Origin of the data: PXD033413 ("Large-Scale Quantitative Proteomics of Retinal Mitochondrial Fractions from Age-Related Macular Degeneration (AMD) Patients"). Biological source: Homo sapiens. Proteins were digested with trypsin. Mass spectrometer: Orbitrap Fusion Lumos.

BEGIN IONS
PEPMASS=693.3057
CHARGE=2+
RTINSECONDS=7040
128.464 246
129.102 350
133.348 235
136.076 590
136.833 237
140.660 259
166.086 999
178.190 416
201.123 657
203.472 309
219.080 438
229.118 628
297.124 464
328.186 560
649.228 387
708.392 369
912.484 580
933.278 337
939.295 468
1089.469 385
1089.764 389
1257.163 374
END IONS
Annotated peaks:
y1 +F	166.086
y2 +M	297.124
b2 +EV	229.118
b3 +V	328.186
b10	1089.469
a2	201.123
Sequence: EVVLSSNNMDMF
Chance of being right: 80%
Close rivals: none
Precursor neutral mass: 1384.597 Da